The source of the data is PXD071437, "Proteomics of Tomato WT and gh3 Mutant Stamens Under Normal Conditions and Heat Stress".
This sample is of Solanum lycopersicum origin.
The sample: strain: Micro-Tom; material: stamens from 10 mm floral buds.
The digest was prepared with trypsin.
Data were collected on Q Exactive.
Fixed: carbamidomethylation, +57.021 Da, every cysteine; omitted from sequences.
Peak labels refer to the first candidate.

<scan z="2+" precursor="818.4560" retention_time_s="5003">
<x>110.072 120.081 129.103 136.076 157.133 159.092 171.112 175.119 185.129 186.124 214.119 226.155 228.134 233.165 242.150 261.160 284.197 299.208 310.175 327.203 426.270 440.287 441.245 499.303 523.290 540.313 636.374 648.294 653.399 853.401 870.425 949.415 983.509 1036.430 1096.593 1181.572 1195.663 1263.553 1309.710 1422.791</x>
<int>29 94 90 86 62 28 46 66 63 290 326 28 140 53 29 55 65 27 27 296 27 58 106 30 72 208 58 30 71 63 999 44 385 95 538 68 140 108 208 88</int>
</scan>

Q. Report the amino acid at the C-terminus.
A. Arginine, written R.

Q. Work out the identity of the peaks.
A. y1 +R (175.119), y4 +PNL (499.303), y7 +PNC (870.425), y8 +I (983.509), y9 +I (1096.593), y10 +V (1195.663), y11 +N (1309.710), y12 +L (1422.791), b2 +NV (214.119), b3 +L (327.203), b4 +N (441.245), b5 +V (540.313), b6 +I (653.399), y7-NH3 (853.401), b3-NH3 (310.175), b5-NH3 (523.290), b6-NH3 (636.374), a2 (186.124), a3 (299.208), internal LN (228.134), internal VLNV (426.270), internal LNVI (440.287)

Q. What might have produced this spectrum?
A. NVLNVIIPNCPNLR (0.99)

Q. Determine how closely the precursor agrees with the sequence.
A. The mass error is +2.9 ppm, as the calculated m/z is 818.4536.

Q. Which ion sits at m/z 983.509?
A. That peak, m/z 983.509, is y8: the last 8 residues (IPNCPNLR), charge 1+.